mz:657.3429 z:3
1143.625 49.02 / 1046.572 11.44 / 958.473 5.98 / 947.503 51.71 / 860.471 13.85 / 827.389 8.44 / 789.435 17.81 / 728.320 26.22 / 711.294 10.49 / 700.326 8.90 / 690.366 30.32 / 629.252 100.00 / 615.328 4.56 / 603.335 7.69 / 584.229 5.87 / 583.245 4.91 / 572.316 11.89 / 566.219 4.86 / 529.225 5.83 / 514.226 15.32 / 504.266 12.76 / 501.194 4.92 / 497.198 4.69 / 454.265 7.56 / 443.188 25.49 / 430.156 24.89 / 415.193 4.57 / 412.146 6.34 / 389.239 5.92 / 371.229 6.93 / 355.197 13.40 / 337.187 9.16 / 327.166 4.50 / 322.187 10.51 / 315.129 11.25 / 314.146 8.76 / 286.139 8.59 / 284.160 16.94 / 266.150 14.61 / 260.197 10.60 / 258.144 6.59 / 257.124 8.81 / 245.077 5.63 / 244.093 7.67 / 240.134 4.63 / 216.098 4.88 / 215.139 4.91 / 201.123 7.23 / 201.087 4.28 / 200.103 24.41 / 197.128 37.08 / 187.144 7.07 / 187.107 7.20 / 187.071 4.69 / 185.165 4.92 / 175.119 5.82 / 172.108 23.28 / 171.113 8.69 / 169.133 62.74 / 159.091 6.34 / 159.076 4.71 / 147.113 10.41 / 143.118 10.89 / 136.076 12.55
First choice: [Carbamidomethyl]-AAGGEADVVPVSAVSVDELK
ID confidence: 70%
Peaks accounted for:
1143.625 49.02 y11 / 1046.572 11.44 y10 / 958.473 5.98 unassigned / 947.503 51.71 y9 / 860.471 13.85 y8 / 827.389 8.44 b9 / 789.435 17.81 y7 / 728.320 26.22 b8 / 711.294 10.49 unassigned / 700.326 8.90 a8 / 690.366 30.32 y6 / 629.252 100.00 b7 / 615.328 4.56 unassigned / 603.335 7.69 y5 / 584.229 5.87 unassigned / 583.245 4.91 unassigned / 572.316 11.89 y11++ / 566.219 4.86 unassigned / 529.225 5.83 unassigned / 514.226 15.32 b6 / 504.266 12.76 y4 / 501.194 4.92 unassigned / 497.198 4.69 unassigned / 454.265 7.56 internal PVSAV / 443.188 25.49 b5 / 430.156 24.89 unassigned / 415.193 4.57 a5 / 412.146 6.34 unassigned / 389.239 5.92 y3 / 371.229 6.93 y3-H2O / 355.197 13.40 internal PVSA / 337.187 9.16 unassigned / 327.166 4.50 unassigned / 322.187 10.51 unassigned / 315.129 11.25 internal AGGE / 314.146 8.76 b4 / 286.139 8.59 internal ADV / 284.160 16.94 internal PVS / 266.150 14.61 internal PVS-H2O / 260.197 10.60 y2 / 258.144 6.59 internal VSA / 257.124 8.81 b3 / 245.077 5.63 internal DE / 244.093 7.67 internal GGE / 240.134 4.63 internal VSA-H2O / 216.098 4.88 unassigned / 215.139 4.91 unassigned / 201.123 7.23 unassigned / 201.087 4.28 internal EA / 200.103 24.41 b2 / 197.128 37.08 internal VP / 187.144 7.07 unassigned / 187.107 7.20 internal VS / 187.071 4.69 internal GE / 185.165 4.92 unassigned / 175.119 5.82 unassigned / 172.108 23.28 a2 / 171.113 8.69 internal AV / 169.133 62.74 internal VP-CO / 159.091 6.34 unassigned / 159.076 4.71 internal SA / 147.113 10.41 y1 / 143.118 10.89 internal AV-CO / 136.076 12.55 unassigned

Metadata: organism=Roseburia intestinalis L1-82. Experimental condition: strain: L1-82; genome: PRJNA30005; medium: YCFA with 0.5% glucose; time: mid-exponential phase. The protein sample was treated with trypsin for digestion. For these measurements the instrument was Q Exactive and fragmentation was done by HCD.